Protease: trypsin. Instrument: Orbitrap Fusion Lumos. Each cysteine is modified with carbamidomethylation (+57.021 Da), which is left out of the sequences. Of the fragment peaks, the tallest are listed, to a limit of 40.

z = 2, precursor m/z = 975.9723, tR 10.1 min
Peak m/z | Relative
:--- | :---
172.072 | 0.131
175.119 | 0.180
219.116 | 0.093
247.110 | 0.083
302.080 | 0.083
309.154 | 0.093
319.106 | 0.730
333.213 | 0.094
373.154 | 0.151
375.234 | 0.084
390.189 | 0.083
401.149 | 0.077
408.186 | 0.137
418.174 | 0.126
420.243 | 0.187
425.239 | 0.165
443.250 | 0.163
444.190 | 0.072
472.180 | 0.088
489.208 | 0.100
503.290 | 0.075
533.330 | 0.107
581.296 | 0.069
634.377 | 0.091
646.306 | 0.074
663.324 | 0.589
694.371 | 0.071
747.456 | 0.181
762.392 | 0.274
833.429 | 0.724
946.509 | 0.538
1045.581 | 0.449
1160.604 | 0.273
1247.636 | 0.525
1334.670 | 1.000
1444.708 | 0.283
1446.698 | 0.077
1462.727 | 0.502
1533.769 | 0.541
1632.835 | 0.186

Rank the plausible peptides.
GNM[Oxidation]VAQSSDVIAVCQSLR (prob. 0.99)

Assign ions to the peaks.
1334.670 [y12], 319.106 [b3], 833.429 [y7], 663.324 [y5], 1533.769 [y14], 946.509 [y8], 1247.636 [y11], 1462.727 [y13], 1045.581 [y9], 1444.708 [y13-H2O], 762.392 [y6], 1160.604 [y10], 1632.835 [y15], 175.119 [y1], 172.072 [b2], 418.174 [b4], 489.208 [b5], 219.116 [int M[Oxidation]V-CO], 472.180 [b5-NH3], 375.234 [y3], 302.080 [b3-NH3], 247.110 [int M[Oxidation]V], 401.149 [b4-NH3], 503.290 [y4]

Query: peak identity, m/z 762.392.
Assignment for m/z 762.392: y6, i.e. the last 6 residues (VCQSLR), charge 1+.

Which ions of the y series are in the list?
y1, y3, y4, y5, y6, y7, y8, y9, y10, y11, y12, y13, y14 and y15.